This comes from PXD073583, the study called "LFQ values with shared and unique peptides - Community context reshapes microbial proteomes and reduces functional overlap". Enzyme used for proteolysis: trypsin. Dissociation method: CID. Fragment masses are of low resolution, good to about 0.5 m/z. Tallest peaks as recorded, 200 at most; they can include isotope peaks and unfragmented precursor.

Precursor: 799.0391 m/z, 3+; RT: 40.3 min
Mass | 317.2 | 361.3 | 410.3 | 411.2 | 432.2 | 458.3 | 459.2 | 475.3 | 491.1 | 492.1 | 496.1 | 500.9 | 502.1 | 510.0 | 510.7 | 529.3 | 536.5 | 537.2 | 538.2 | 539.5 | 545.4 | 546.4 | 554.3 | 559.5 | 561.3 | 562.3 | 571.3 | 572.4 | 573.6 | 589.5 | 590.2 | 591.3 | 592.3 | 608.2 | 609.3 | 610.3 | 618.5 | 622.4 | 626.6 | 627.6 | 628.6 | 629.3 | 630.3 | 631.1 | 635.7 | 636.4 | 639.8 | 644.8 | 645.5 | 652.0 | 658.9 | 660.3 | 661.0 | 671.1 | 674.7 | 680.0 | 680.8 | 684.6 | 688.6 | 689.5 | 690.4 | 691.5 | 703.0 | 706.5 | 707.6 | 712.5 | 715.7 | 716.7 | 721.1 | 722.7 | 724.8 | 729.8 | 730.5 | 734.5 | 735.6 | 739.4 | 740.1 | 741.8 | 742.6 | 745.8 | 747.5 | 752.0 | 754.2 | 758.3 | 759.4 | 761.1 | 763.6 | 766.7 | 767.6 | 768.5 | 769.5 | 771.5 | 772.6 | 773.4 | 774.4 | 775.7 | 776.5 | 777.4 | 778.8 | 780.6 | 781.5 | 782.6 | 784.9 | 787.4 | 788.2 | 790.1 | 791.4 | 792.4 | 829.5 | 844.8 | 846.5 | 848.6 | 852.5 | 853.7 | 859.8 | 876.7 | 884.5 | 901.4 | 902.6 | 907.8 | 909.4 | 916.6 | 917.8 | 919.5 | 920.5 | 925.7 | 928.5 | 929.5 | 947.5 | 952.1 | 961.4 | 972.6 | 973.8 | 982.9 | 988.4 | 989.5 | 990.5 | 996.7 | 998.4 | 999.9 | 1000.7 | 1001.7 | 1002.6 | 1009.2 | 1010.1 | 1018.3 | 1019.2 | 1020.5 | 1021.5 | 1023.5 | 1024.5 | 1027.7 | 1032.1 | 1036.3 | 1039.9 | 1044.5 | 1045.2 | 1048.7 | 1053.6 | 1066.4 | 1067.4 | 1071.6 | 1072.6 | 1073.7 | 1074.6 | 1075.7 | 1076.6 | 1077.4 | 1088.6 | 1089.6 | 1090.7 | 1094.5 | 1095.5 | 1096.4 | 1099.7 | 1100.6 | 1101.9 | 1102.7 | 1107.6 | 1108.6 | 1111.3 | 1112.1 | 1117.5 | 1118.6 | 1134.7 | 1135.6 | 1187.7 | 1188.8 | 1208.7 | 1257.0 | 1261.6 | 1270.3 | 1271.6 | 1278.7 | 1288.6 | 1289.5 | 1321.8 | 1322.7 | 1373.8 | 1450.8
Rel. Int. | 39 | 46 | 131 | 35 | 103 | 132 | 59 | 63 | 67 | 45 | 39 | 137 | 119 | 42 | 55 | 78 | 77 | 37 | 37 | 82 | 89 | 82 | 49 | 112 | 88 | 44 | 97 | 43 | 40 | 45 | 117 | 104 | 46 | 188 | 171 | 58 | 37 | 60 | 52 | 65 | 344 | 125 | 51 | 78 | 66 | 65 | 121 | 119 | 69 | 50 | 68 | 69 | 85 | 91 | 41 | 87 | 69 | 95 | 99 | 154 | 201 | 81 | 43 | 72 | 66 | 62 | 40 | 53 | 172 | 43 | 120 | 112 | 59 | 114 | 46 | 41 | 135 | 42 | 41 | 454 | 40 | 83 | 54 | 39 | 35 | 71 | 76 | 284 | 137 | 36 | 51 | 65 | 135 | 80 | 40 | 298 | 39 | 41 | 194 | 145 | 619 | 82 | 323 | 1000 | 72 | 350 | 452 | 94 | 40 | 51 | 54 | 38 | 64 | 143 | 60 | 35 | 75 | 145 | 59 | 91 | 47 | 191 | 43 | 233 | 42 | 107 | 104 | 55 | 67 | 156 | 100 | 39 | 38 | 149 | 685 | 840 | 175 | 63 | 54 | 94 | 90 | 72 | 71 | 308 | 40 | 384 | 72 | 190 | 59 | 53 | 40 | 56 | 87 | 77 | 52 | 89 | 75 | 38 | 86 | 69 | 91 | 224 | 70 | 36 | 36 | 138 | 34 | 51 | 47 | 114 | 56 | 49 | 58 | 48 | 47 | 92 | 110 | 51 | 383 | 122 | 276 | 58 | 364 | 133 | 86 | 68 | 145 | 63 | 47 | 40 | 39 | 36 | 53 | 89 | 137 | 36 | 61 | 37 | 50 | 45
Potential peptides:
#1 AAFANANDATAVK(carb)STQTEEDAAR (strong)
Monoisotopic mass: 2394.1048 Da
Intensity explained: 28%
Protein's organism: Butyrivibrio fibrisolvens
Peaks accounted for:
y3: 317.2
y4: 432.2
y5: 561.3
y6: 690.4
y7: 791.4
y8: 919.5
y9: 1020.5
y10: 1107.6
y11: 1278.7
y11^2: 639.8
y12^2: 689.5
y13^2: 724.8
y17^2: 925.7
y18^2: 961.4
y19^2: 1018.3
y20^2: 1053.6
y21^3: 752.0
b4: 361.3
b5: 475.3
b7: 660.3
b9: 846.5
b10: 947.5
b12: 1117.5
b12^2: 559.5
b13: 1288.6
b13^2: 644.8
b14^2: 688.6
b17^2: 853.7
b19^2: 982.9
b21^2: 1075.7
b22^2: 1111.3
y19-H2O^2: 1009.2
b5-NH3: 458.3
y14^2 or y22^3: 775.7
y5 iso1: 562.3
y6 iso1: 691.5
y7 iso1: 792.4
y8 iso1: 920.5
y9 iso1: 1021.5
y10 iso1: 1108.6
b12 iso1: 1118.6
b13 iso1: 1289.5